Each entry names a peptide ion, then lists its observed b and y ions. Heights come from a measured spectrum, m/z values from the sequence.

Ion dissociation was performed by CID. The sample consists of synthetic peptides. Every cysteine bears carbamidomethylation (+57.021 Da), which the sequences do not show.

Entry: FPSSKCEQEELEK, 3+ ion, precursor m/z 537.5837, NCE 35
```
• 195.123=2 [y3^2]
• 245.128=113 [b2]
• 259.645=3 [y4^2]
• 274.147=5 [b5^2]
• 276.155=8 [y2]
• 324.166=5 [y5^2]
• 332.160=11 [b3]
• 354.163=9 [b6^2]
• 388.195=9 [y6^2]
• 389.239=30 [y3]
• 418.684=11 [b7^2]
• 419.193=13 [b4]
• 452.717=7 [y7^2]
• 482.713=87 [b8^2]
• 518.282=39 [y4]
• 547.235=12 [b9^2]
• 547.287=12 [b5]
• 596.779=33 [y9^2]
• 611.756=22 [b10^2]
• 640.295=79 [y10^2]
• 647.325=39 [y5]
• 668.298=17 [b11^2]
• 683.811=1000 [y11^2]
• 707.318=2 [b6]
• 732.338=548 [y12^2]
• 732.819=548 [b12^2]
• 775.383=29 [y6]
• 836.361=7 [b7]
• 904.426=9 [y7]
• 964.419=1 [b8]
• 1064.456=18 [y8]
• 1093.462=4 [b9]
• 1192.551=2 [y9]
• 1222.505=3 [b10]
• 1279.583=1 [y10]
```

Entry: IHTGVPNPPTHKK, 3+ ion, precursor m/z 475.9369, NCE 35
```
• 138.108=1 [y2^2]
• 147.113=19 [y1]
• 206.637=6 [y3^2]
• 251.150=369 [b2]
• 254.648=1 [b5^2]
• 257.161=4 [y4^2]
• 275.208=38 [y2]
• 303.174=26 [b6^2]
• 305.687=3 [y5^2]
• 352.198=57 [b3]
• 354.214=398 [y6^2]
• 360.195=23 [b7^2]
• 408.722=16 [b8^2]
• 409.219=15 [b4]
• 411.235=6 [y7^2]
• 412.267=17 [y3]
• 459.761=227 [y8^2]
• 507.772=1 [b10^2]
• 508.288=133 [b5]
• 509.296=57 [y9^2]
• 513.314=18 [y4]
• 537.806=114 [y10^2]
• 576.301=97 [b11^2]
• 588.330=1000 [y11^2]
• 605.341=13 [b6]
• 610.367=131 [y5]
• 640.349=117 [b12^2]
• 656.860=50 [y12^2]
• 707.420=158 [y6]
• 719.383=114 [b7]
• 816.436=1 [b8]
• 821.463=9 [y7]
• 918.516=20 [y8]
• 1175.653=1 [y11]
```

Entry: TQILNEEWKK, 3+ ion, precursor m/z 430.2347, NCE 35
```
• 138.108=1 [y2^2]
• 147.113=5 [y1]
• 230.114=120 [b2]
• 231.147=18 [y3^2]
• 275.208=3 [y2]
• 295.668=7 [y4^2]
• 343.198=18 [b3]
• 360.190=4 [y5^2]
• 417.211=20 [y6^2]
• 456.282=5 [b4]
• 461.287=17 [y3]
• 473.753=92 [y7^2]
• 530.295=1000 [y8^2]
• 570.325=4 [b5]
• 571.796=4 [b9^2]
• 590.330=9 [y4]
• 594.325=79 [y9^2]
• 699.367=5 [b6]
• 719.372=5 [y5]
• 828.410=1 [b7]
• 833.415=12 [y6]
• 946.499=2 [y7]
• 1014.489=1 [b8]
```

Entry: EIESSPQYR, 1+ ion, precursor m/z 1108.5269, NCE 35
```
• 338.182=19 [y2]
• 372.177=16 [b3]
• 459.209=6 [b4]
• 466.241=9 [y3]
• 546.241=351 [b5]
• 563.294=233 [y4]
• 650.326=106 [y5]
• 737.358=1000 [y6]
• 771.352=4 [b7]
• 866.400=38 [y7]
• 934.415=20 [b8]
• 979.484=580 [y8]
```

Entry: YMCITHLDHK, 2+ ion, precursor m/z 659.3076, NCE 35
```
• 284.172=417 [y2]
• 295.111=99 [b2]
• 325.174=4 [y5^2]
• 399.199=113 [y3]
• 432.240=16 [y7^2]
• 455.142=268 [b3]
• 460.212=7 [b7^2]
• 512.256=577 [y8^2]
• 512.283=577 [y4]
• 568.226=74 [b4]
• 577.776=148 [y9^2]
• 586.255=245 [b9^2]
• 649.342=143 [y5]
• 669.273=29 [b5]
• 750.389=375 [y6]
• 806.332=98 [b6]
• 863.473=195 [y7]
• 919.416=162 [b7]
• 1023.504=279 [y8]
• 1034.443=1000 [b8]
• 1154.545=23 [y9]
• 1171.502=149 [b9]
```

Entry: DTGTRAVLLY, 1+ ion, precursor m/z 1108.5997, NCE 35
```
• 375.151=2 [b4]
• 408.249=2 [y3]
• 507.318=2 [y4]
• 531.252=20 [b5]
• 578.355=2 [y5]
• 602.289=11 [b6]
• 701.358=13 [b7]
• 734.456=13 [y6]
• 814.442=63 [b8]
• 835.504=5 [y7]
• 892.525=31 [y8]
• 927.526=172 [b9]
• 993.573=1000 [y9]
```

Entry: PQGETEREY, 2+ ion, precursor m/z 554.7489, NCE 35
```
• 182.081=21 [y1]
• 226.119=255 [b2]
• 283.140=35 [b3]
• 311.124=8 [y2]
• 349.161=6 [y5^2]
• 399.691=61 [b7^2]
• 412.183=100 [b4]
• 442.193=4 [y7^2]
• 464.212=243 [b8^2]
• 467.225=109 [y3]
• 506.223=81 [y8^2]
• 513.230=12 [b5]
• 596.267=64 [y4]
• 642.273=28 [b6]
• 697.315=220 [y5]
• 798.374=18 [b7]
• 826.358=59 [y6]
• 883.379=1000 [y7]
• 927.417=18 [b8]
• 1011.438=92 [y8]
```

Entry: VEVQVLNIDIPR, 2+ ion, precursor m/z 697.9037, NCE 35
```
• 229.118=147 [b2]
• 272.172=913 [y2]
• 328.187=771 [b3]
• 364.208=12 [y6^2]
• 385.256=542 [y3]
• 456.245=173 [b4]
• 470.285=15 [y8^2]
• 500.283=550 [y4]
• 534.314=124 [y9^2]
• 555.314=781 [b5]
• 583.848=785 [y10^2]
• 613.367=320 [y5]
• 648.370=102 [y11^2]
• 668.398=492 [b6]
• 727.410=594 [y6]
• 782.441=220 [b7]
• 840.494=919 [y7]
• 895.525=500 [b8]
• 939.562=426 [y8]
• 1010.552=621 [b9]
• 1067.621=264 [y9]
• 1123.636=1000 [b10]
• 1166.689=118 [y10]
• 1220.688=101 [b11]
```

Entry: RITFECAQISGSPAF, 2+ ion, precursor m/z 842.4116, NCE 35
```
• 270.192=9 [b2]
• 334.176=485 [y3]
• 371.240=12 [b3]
• 421.208=64 [y4]
• 439.713=1 [b7^2]
• 478.230=53 [y5]
• 503.742=2 [b8^2]
• 518.309=51 [b4]
• 560.284=25 [b9^2]
• 565.262=319 [y6]
• 603.800=22 [b10^2]
• 632.311=24 [b11^2]
• 647.351=101 [b5]
• 675.827=153 [b12^2]
• 678.346=204 [y7]
• 724.354=49 [b13^2]
• 759.872=782 [b14^2]
• 806.404=118 [y8]
• 807.382=142 [b6]
• 877.441=37 [y9]
• 878.419=137 [b7]
• 1006.477=229 [b8]
• 1037.472=70 [y10]
• 1119.562=780 [b9]
• 1166.515=32 [y11]
• 1206.594=279 [b10]
• 1263.615=110 [b11]
• 1313.583=20 [y12]
• 1350.647=1000 [b12]
• 1414.631=17 [y13]
• 1518.737=6 [b14]
```

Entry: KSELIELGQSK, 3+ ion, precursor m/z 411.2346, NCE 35
```
• 147.113=15 [y1]
• 173.092=9 [b3^2]
• 181.605=2 [y3^2]
• 210.116=9 [y4^2]
• 216.134=33 [b2]
• 234.145=111 [y2]
• 266.658=399 [y5^2]
• 286.176=338 [b5^2]
• 331.179=340 [y6^2]
• 345.177=45 [b3]
• 350.697=616 [b6^2]
• 362.203=59 [y3]
• 387.721=51 [y7^2]
• 419.225=1000 [y4]
• 435.750=49 [b8^2]
• 444.263=14 [y8^2]
• 458.261=441 [b4]
• 499.779=63 [b9^2]
• 532.309=562 [y5]
• 543.295=43 [b10^2]
• 552.301=17 [y10^2]
• 571.345=445 [b5]
• 661.352=308 [y6]
• 700.388=648 [b6]
• 774.436=2 [y7]
• 813.472=5 [b7]
• 870.493=1 [b8]
```

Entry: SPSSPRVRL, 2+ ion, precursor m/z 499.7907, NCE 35
```
• 185.092=158 [b2]
• 272.124=65 [b3]
• 272.190=65 [y4^2]
• 288.203=26 [y2]
• 320.716=91 [y5^2]
• 356.193=5 [b7^2]
• 359.156=43 [b4]
• 364.232=95 [y6^2]
• 387.271=89 [y3]
• 407.748=152 [y7^2]
• 434.243=1000 [b8^2]
• 456.209=161 [b5]
• 456.275=161 [y8^2]
• 543.373=8 [y4]
• 612.310=74 [b6]
• 640.425=41 [y5]
• 711.378=144 [b7]
• 727.457=18 [y6]
• 814.489=62 [y7]
• 867.480=70 [b8]
• 911.542=1 [y8]
```

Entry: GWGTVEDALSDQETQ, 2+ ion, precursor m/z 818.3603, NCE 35
```
• 244.108=12 [b2]
• 248.124=48 [y2]
• 301.130=5 [b3]
• 377.167=37 [y3]
• 402.177=28 [b4]
• 501.246=51 [b5]
• 505.225=71 [y4]
• 620.252=195 [y5]
• 630.288=91 [b6]
• 707.284=992 [y6]
• 745.315=194 [b7]
• 816.352=3 [b8]
• 820.368=1 [y7]
• 891.405=79 [y8]
• 929.436=1000 [b9]
• 1006.432=170 [y9]
• 1016.468=251 [b10]
• 1131.495=156 [b11]
• 1135.475=147 [y10]
• 1234.543=64 [y11]
• 1259.554=106 [b12]
• 1335.591=6 [y12]
• 1388.596=196 [b13]
• 1392.613=11 [y13]
• 1489.644=220 [b14]
```